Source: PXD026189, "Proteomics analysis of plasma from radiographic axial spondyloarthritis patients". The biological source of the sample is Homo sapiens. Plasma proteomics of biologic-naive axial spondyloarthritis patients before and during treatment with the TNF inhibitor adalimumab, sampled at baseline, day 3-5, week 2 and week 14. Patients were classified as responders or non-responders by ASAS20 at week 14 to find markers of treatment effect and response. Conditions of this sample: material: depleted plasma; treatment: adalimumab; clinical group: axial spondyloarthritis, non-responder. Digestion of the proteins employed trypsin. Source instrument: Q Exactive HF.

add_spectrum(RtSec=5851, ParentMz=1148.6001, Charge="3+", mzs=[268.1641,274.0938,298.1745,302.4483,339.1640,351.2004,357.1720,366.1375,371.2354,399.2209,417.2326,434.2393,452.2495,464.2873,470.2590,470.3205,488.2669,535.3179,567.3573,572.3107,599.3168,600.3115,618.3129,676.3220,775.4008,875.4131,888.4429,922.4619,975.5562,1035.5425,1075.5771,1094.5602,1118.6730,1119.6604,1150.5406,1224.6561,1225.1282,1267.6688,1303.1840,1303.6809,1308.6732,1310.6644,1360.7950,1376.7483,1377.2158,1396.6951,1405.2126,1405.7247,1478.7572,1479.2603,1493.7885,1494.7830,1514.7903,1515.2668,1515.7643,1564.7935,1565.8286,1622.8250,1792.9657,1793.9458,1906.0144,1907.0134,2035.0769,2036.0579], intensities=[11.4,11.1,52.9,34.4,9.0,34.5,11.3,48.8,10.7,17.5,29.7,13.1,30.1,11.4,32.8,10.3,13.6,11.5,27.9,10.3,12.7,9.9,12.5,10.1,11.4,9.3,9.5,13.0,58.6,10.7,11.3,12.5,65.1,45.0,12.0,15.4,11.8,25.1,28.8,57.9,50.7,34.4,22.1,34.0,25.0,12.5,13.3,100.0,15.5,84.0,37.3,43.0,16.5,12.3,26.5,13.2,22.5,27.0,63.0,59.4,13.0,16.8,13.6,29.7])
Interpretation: TTLTAFGFASADLIEIGLEGKGFEPTLEALFGK 0.99
Calculated mass: 3442.7912 Da
Mass error: -3.7 ppm
Bonds covered: 16 of 32
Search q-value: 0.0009
From protein: Apolipoprotein B-100 (APOB, P04114)
Protein's organism: Homo sapiens
Fragment annotation: 1792.97 [y17] | 975.56 [y9] | 1303.68 [y25²⁺ 13C] | 298.17 [b3-H2O] | 1308.67 [y12] | 1494.78 [y14 13C] | 1493.79 [y14] | 351.20 [y3] | 470.26 [b5-H2O] | 417.23 [b4] | 1303.18 [y25²⁺] | 1622.83 [y15] | 1267.67 [y24²⁺] | 399.22 [b4-H2O] | 1907.01 [y18 13C] | 1478.76 [y28²⁺] | 488.27 [b5] | 2035.08 [y19] | 1405.21 [y27²⁺] | 1564.79 [y30²⁺] | 1906.01 [y18] | 1396.70 [y27-NH3²⁺] | 535.32 [y5] | 268.16 [y5²⁺] | 464.29 [y4] | 357.17 [int GLEG] | 888.44 [y17-NH3²⁺]